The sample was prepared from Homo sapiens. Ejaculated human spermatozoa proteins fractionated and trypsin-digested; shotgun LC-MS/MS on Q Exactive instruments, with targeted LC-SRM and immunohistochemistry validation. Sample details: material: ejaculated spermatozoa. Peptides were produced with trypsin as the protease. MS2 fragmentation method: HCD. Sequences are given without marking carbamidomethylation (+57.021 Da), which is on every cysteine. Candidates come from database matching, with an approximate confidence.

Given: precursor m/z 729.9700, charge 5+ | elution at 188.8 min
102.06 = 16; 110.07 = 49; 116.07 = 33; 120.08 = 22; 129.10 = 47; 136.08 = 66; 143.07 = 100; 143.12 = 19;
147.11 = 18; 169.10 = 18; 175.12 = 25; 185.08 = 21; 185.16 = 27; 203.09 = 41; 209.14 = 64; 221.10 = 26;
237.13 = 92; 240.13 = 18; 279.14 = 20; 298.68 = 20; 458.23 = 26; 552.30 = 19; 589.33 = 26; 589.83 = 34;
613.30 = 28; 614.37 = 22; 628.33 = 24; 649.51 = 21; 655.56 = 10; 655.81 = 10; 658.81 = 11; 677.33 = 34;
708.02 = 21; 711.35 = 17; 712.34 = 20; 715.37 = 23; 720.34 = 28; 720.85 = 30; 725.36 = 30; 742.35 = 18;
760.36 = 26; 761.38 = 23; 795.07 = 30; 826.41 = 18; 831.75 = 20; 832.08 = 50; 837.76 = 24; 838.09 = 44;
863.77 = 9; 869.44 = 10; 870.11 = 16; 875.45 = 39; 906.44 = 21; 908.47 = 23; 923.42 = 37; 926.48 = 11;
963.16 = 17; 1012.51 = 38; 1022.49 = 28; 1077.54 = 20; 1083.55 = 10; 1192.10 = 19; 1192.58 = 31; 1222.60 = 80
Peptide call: KQGGSQSSYVLQTEELVANKQQRETKN[Deamidated]SHQNK - less likely; or KQGGSQSSYVLQTEELVAN[Deamidated]KQQRETKNSHQNK - less likely; or KQGGSQSSYVLQTEELVANKQ[Deamidated]QRETKNSHQNK - less likely; or KQGGSQSSYVLQTEELVANKQQ[Deamidated]RETKNSHQNK - less likely
Same sequence; the site is what is uncertain.
Assignments under the best match: 102.06 = immonium E | 110.07 = immonium H | 129.10 = y1-H2O+ | 136.08 = immonium Y | 147.11 = y1+ | 240.13 = b2-NH3+ | 458.23 = b5+ | 613.30 = y5+ | 677.33 = y11-NH3++ | 742.35 = b8-H2O+ | 760.36 = b8+ | 761.38 = y19+++ | 795.07 = y20+++ | 837.76 = y21+++ | 838.09 = y21+++ isotope | 875.45 = y22+++ | 908.47 = y23+++ | 923.42 = b9+ | 1022.49 = b10+ | 1192.10 = y20++